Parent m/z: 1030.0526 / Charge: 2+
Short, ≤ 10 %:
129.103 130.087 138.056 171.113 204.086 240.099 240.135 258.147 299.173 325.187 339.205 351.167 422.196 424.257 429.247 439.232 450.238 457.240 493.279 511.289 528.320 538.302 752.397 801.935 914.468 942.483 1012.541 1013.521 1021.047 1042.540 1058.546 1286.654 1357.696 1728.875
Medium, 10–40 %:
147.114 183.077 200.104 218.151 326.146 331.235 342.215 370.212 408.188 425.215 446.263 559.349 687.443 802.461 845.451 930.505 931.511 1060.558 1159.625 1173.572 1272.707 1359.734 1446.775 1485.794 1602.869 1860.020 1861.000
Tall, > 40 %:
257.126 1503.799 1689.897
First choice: AQGLSVGSSLVEEDKLDLAK (prob. 99%)
Monoisotopic mass: 2058.0845 Da
Precursor error: +3.0 ppm
Bonds covered: 18 of 19
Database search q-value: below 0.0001
Stretches of unproven order: A1-Q2
Matched peaks: [(129.103, "y1-18"), (130.087, "y1-17"), (147.114, "y1"), (171.113, "int. GL"), (183.077, "b2-17"), (200.104, "b2"), (218.151, "y2"), (240.099, "b3-17"), (240.135, "int. GLS-18"), (257.126, "b3"), (258.147, "int. GLS"), (299.173, "int. QGL"), (331.235, "y3"), (342.215, "a4"), (370.212, "b4"), (429.247, "a5"), (439.232, "b5-18"), (446.263, "y4"), (457.240, "b5"), (538.302, "b6-18"), (559.349, "y5"), (687.443, "y6"), (752.397, "y14(2+)"), (801.935, "y15(2+)"), (802.461, "y7"), (845.451, "y16(2+)"), (930.505, "y18(2+)"), (931.511, "y8"), (1021.047, "p-18(2+)"), (1042.540, "y9-18"), (1060.558, "y9"), (1159.625, "y10"), (1272.707, "y11"), (1359.734, "y12"), (1446.775, "y13"), (1485.794, "y14-18"), (1503.799, "y14"), (1602.869, "y15"), (1689.897, "y16"), (1728.875, "b17"), (1860.020, "y18")]

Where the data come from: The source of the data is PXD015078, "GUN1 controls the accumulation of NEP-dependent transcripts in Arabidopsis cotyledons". The sample was sourced from Arabidopsis thaliana. Sample details: strain: Col-0; genotype: wild type; material: seedlings (cotyledons); treatment: lincomycin; time: 6 days after sowing; extract: soluble protein fraction. Digest: trypsin. Note that the instrument was Q Exactive.